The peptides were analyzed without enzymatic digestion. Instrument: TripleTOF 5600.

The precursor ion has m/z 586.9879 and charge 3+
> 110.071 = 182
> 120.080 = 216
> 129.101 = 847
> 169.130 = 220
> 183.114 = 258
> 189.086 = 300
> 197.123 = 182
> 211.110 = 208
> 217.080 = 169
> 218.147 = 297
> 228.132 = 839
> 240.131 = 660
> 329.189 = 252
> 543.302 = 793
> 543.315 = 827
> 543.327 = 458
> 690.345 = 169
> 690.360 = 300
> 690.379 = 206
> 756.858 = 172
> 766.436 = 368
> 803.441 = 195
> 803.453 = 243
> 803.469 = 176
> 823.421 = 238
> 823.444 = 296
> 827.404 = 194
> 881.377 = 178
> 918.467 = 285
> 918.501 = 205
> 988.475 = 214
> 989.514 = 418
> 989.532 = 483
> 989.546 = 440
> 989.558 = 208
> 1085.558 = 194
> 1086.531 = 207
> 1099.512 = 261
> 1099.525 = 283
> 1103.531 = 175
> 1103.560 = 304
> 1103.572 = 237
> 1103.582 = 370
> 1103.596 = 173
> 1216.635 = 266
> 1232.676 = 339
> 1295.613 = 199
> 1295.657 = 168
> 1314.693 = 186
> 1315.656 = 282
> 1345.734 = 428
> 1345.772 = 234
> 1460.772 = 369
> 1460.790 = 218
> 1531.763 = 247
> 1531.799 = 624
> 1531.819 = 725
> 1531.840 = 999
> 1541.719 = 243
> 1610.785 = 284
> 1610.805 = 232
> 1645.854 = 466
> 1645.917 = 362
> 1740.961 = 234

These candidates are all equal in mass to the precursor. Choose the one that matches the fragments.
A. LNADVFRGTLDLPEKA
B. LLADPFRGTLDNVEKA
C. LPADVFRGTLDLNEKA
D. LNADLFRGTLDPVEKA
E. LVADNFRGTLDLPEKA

D, peptide LNADLFRGTLDPVEKA. Matched b and y ions stand at 9 for A, 3 for B, 3 for C, 13 for D and 4 for E.

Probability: 98%
Peak assignments: immonium F at 120.080, b2-NH3 at 211.110, y2 at 218.147, b2 at 228.132, y3-H2O at 329.189, y10^2+ at 543.302, y5 at 543.315, y14^2+ at 766.436, y15^2+ at 823.421, y10 at 1085.558, b11 at 1216.635, y11 at 1232.676, b12-H2O at 1295.657, y12 at 1345.734, y13 at 1460.772, y14 at 1531.819, y15 at 1645.854